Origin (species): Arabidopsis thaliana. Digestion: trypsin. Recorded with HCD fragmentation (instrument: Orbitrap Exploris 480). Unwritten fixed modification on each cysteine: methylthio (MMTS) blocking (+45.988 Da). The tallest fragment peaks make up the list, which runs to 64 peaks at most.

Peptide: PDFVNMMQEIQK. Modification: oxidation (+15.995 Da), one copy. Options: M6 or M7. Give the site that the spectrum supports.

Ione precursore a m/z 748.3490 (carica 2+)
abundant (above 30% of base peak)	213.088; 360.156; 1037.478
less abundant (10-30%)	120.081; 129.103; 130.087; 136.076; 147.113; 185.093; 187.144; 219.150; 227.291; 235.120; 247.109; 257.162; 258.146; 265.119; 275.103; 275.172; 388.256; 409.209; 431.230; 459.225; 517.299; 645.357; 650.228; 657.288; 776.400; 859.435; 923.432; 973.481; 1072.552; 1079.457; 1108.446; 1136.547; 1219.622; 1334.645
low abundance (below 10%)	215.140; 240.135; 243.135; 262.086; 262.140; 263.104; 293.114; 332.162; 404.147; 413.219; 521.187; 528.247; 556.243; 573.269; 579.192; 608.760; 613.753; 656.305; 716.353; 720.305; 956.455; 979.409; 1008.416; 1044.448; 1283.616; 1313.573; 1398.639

The residue carrying it is M6: PDFVNM[Oxidation]MQEIQK. M6 fits b6 at 720.305 and y6 at 776.400; the alternative, M7, fails to.

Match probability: 99%
Fragment ions: 120.08 -> immonium F, 129.10 -> y1-H2O, 130.09 -> y1-NH3, 147.11 -> y1, 185.09 -> a2, 213.09 -> b2, 215.14 -> internal EI-CO, 243.14 -> internal EI, 257.16 -> y2-H2O, 258.15 -> y2-NH3, 262.09 -> internal NM[Oxidation], 263.10 -> internal DF, 275.17 -> y2, 332.16 -> a3, 360.16 -> b3, 388.26 -> y3, 431.23 -> a4, 459.23 -> b4, 517.30 -> y4, 521.19 -> internal NM[Oxidation]MQ, 556.24 -> b5-NH3, 573.27 -> b5, 645.36 -> y5, 656.31 -> b6-CH4SO, 716.35 -> p-CH4SO²⁺, 720.31 -> b6, 776.40 -> y6, 859.44 -> y7-CH4SO, 923.43 -> y7, 973.48 -> y8-CH4SO, 979.41 -> b8, 1037.48 -> y8, 1044.45 -> b9-CH4SO, 1072.55 -> y9-CH4SO, 1108.45 -> b9, 1136.55 -> y9, 1219.62 -> y10-CH4SO, 1283.62 -> y10, 1334.65 -> y11-CH4SO, 1398.64 -> y11